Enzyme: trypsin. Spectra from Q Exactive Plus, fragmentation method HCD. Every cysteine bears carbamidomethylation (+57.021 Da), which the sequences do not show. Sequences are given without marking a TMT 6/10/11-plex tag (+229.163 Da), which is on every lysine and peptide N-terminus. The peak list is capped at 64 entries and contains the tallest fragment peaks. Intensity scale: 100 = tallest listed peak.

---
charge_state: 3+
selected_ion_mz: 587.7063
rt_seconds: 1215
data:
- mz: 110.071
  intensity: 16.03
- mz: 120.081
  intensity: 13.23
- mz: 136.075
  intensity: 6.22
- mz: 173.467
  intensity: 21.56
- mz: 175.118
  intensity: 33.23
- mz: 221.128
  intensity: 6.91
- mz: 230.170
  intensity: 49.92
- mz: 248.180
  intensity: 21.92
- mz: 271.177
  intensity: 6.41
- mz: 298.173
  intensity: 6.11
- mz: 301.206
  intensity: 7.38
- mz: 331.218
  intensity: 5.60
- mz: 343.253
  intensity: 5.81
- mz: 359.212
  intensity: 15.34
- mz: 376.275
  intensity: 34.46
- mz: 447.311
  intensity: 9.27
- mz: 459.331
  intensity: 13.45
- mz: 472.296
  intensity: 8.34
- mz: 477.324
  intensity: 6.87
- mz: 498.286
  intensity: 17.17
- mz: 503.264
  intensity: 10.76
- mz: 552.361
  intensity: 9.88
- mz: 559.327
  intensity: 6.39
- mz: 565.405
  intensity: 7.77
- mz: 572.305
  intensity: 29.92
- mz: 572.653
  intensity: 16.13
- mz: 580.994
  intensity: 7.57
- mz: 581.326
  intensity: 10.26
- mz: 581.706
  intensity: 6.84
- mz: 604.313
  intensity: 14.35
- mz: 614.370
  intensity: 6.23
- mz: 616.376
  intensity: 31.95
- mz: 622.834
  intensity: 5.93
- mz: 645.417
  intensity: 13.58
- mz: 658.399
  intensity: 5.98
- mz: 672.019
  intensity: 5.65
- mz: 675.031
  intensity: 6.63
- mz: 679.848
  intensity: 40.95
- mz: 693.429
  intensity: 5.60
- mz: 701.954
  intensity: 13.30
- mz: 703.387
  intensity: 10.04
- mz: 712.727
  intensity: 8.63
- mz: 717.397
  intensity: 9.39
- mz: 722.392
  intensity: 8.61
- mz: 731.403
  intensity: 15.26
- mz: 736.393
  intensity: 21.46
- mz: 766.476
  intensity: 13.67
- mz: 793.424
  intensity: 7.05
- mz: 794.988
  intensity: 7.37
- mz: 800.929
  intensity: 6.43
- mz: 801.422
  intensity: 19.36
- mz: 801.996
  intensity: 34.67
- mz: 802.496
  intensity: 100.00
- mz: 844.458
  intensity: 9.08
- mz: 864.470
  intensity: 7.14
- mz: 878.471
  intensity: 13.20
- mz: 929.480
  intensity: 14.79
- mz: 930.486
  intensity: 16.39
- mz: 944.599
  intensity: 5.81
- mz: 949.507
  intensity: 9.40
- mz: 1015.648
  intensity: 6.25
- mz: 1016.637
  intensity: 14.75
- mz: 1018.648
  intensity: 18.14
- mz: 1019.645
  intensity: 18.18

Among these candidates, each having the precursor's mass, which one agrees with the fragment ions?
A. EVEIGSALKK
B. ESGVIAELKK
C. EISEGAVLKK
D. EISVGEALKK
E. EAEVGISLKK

Option D, EISVGEALKK.

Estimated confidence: 0.99
Interpreted peaks:
| m/z | ion |
|---|---|
| 230.170 | intact tag |
| 376.275 | y1 |
| 359.212 | b1 |
| 645.417 | y8^2+ |
| 459.331 | y4^2+ |
| 701.954 | y9^2+ |
| 552.361 | y6^2+ |
| 844.458 | b6 |
| 472.296 | b2 |
| 581.706 | prec-H2O^3+ |
| 559.327 | b3 |
| 658.399 | b4 |
| 331.218 | a1 |
| 693.429 | b9^2+ |
Probably co-isolated: ERPPTAFDSAGLLR, 3+, precursor 586.99. Ions: y1 175.118, y6 616.376, y7 731.403, y8 878.471, y9 949.507